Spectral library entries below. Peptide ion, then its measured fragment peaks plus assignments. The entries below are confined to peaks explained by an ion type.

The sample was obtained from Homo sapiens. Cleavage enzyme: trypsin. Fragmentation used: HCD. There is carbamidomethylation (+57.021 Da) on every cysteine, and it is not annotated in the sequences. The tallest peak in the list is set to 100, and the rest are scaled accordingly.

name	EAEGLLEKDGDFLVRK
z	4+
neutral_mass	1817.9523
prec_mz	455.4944
102.055 75.3% (a(1))
120.081 100.0% (immonium F)
129.102 51.2% (y(1)-H2O)
130.086 8.2% (y(1)-NH3)
143.118 64.5% (int GL-CO)
147.113 12.7% (y(1))
169.060 9.0% (int EG-H2O)
171.113 14.5% (int GL)
173.092 32.7% (a(2))
183.076 69.3% (b(2)-H2O)
187.071 26.1% (int EG)
199.180 14.2% (int LL-CO)
201.087 13.5% (b(2))
215.139 17.4% (int LE-CO)
227.175 12.2% (int LL)
243.133 10.7% (int LE)
258.186 15.6% (y(4)²⁺)
303.214 17.0% (y(2))
312.119 9.6% (b(3)-H2O)
331.720 49.0% (y(5)²⁺)
369.140 14.1% (b(4)-H2O)
402.282 92.4% (y(3))
416.176 12.1% (int KDGD)
417.744 11.6% (y(7)²⁺)
440.581 35.7% (y(11)³⁺)
475.258 18.7% (y(8)²⁺)
478.275 14.0% (y(12)³⁺)
497.282 23.2% (y(13)³⁺)
515.366 54.2% (y(4))
539.305 64.4% (y(9)²⁺)
594.822 39.8% (y(10)-H2O²⁺)
603.827 64.1% (y(10)²⁺)
660.369 73.0% (y(11)²⁺)
662.434 32.0% (y(5))
716.910 8.4% (y(12)²⁺)
745.422 16.0% (y(13)²⁺)
834.481 13.1% (y(7))
949.505 35.0% (y(8))
$$$$
How sure: 0.99

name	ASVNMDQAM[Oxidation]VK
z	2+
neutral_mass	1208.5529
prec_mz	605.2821
101.071 24.3% (immonium Q)
104.053 12.1% (immonium M)
129.102 64.2% (y(1)-H2O)
130.086 19.8% (y(1)-NH3)
131.081 15.6% (a(2))
147.113 51.9% (y(1))
159.076 37.8% (b(2))
240.134 52.1% (b(3)-H2O)
246.182 15.5% (y(2))
372.186 10.3% (b(4))
393.216 19.1% (y(3))
464.251 23.0% (y(4))
517.742 9.5% (y(9)-NH3²⁺)
575.287 10.5% (y(5)-NH3)
592.311 31.9% (y(5))
643.338 28.6% (y(6)-CH4SO)
707.341 55.0% (y(6))
838.380 59.1% (y(7))
935.390 19.7% (y(8)-NH3)
952.417 100.0% (y(8))
1034.458 9.1% (y(9)-NH3)
$$$$
How sure: 0.99

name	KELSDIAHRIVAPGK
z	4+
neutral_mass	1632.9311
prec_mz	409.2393
110.071 7.9% (immonium H)
129.102 54.3% (y(1)-H2O)
130.086 23.2% (y(1)-NH3)
147.113 24.7% (y(1))
151.097 5.4% (y(3)²⁺)
186.123 5.1% (y(2)-H2O)
204.134 20.7% (y(2))
240.134 9.9% (b(2)-H2O)
241.118 11.0% (b(2)-NH3)
258.144 5.1% (b(2))
283.176 8.5% (y(3)-H2O)
293.183 8.2% (y(8)³⁺)
301.186 64.1% (y(3))
316.150 4.8% (int LSD)
316.863 8.7% (y(9)³⁺)
354.204 6.0% (b(3)-NH3)
354.556 7.7% (y(10)³⁺)
370.743 6.7% (y(7)²⁺)
371.227 6.3% (b(3))
372.224 20.8% (y(4))
404.983 10.6% (precursor-NH3⁴⁺)
405.233 8.7% (precursor-NH3⁴⁺+i)
439.271 52.6% (y(8)²⁺)
474.790 100.0% (y(9)²⁺)
496.613 6.6% (b(14)³⁺)
517.274 7.8% (b(9)-NH3²⁺)
531.332 14.8% (y(10)²⁺)
555.277 7.9% (b(5)-H2O)
556.260 27.6% (b(5)-NH3)
573.286 47.4% (b(5))
573.815 5.9% (b(10)-NH3²⁺)
588.847 10.4% (y(11)²⁺)
623.352 7.1% (b(11)-NH3²⁺)
632.361 26.2% (y(12)²⁺)
667.383 10.1% (b(12)²⁺)
686.371 10.3% (b(6))
$$$$
How sure: 0.99

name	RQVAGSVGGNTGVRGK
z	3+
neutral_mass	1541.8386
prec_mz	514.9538
129.102 49.6% (y(1)-H2O)
130.086 10.4% (y(1)-NH3)
147.113 11.4% (y(1))
309.189 11.4% (y(6)²⁺)
384.235 10.6% (b(3))
394.724 16.4% (y(8)²⁺)
414.720 19.4% (y(9)-NH3²⁺)
423.233 23.9% (y(9)²⁺)
508.950 10.0% (precursor-H2O³⁺)
512.295 25.5% (b(5))
581.316 35.0% (b(6)-H2O)
599.326 100.0% (b(6))
617.372 36.4% (y(6))
670.404 23.2% (a(7))
698.394 26.9% (b(7))
731.412 13.3% (y(7))
755.407 14.6% (b(8))
788.437 19.6% (y(8))
812.439 23.0% (b(9))
828.438 21.6% (y(9)-NH3)
845.457 69.0% (y(9))
926.476 11.6% (b(10))
$$$$
How sure: 0.99